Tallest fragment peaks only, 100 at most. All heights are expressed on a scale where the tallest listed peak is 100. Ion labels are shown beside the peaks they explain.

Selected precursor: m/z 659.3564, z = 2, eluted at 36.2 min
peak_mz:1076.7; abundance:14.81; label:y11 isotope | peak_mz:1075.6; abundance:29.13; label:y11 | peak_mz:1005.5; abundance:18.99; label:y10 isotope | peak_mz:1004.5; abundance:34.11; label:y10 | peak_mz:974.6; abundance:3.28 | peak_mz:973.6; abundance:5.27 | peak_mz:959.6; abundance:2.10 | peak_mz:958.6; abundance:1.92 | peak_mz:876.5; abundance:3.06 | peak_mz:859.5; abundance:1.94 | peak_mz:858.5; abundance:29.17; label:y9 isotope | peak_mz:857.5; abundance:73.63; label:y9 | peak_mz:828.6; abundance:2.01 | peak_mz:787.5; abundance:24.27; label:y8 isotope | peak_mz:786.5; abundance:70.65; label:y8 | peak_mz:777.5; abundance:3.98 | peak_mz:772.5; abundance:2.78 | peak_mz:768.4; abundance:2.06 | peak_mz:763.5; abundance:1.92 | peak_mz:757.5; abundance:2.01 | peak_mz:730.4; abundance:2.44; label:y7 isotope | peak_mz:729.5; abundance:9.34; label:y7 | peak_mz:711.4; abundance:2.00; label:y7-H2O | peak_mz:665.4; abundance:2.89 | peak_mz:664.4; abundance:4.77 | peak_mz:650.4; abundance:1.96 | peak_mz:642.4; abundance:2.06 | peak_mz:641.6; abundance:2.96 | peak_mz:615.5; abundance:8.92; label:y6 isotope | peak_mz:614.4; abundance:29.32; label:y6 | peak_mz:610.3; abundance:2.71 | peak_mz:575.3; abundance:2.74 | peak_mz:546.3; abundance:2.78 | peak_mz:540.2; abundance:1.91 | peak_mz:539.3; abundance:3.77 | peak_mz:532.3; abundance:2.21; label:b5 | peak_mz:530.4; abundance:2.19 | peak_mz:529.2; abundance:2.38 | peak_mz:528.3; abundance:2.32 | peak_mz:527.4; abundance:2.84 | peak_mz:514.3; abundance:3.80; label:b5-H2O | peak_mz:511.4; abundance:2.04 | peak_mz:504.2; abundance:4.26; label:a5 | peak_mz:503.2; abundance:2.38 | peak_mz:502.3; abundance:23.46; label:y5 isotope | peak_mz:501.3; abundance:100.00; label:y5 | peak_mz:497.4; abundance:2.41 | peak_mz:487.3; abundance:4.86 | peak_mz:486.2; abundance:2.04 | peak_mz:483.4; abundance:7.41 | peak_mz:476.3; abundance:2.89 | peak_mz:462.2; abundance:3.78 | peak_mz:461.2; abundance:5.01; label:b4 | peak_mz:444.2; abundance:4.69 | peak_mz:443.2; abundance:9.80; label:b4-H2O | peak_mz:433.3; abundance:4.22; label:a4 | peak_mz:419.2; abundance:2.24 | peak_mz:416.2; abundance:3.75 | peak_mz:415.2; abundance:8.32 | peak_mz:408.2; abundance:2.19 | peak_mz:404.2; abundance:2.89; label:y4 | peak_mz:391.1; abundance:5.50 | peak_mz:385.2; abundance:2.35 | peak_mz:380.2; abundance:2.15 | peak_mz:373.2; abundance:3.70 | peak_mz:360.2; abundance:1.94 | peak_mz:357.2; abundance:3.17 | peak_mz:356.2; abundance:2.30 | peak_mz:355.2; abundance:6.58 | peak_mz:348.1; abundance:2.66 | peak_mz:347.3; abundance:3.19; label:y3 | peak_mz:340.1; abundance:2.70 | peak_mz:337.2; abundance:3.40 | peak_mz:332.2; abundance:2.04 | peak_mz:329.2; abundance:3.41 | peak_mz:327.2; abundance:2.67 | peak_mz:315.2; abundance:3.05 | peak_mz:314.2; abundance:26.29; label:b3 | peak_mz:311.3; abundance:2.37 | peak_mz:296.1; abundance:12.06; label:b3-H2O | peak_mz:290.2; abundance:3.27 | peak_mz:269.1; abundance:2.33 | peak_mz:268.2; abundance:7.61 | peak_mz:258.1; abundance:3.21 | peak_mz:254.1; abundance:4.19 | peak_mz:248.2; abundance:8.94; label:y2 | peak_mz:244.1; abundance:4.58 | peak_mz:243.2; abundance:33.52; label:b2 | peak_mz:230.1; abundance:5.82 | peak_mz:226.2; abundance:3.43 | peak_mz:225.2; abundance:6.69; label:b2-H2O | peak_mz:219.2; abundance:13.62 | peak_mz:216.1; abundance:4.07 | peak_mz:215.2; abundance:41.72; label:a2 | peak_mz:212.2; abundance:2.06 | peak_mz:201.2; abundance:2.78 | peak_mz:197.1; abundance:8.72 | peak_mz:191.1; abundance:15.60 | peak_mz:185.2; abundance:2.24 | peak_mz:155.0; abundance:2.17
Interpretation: ELAFAGDIPGVTK (confidence 0.99)
Mods: none | Precursor mass error: +0.5 ppm | Share of listed intensity explained: 71%

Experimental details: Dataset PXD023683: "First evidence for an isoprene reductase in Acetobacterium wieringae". Conditions of this sample: organism: enrichment culture (Acetobacterium wieringae and Comamonas sp.); material: cells; medium: H2/bicarbonate minimal medium; treatment: no isoprene; time: 10 days. Peptides were produced with trypsin as the protease. Spectra from Orbitrap Fusion Lumos, fragmentation method HCD. Fragment m/z values are accurate only to about 0.5.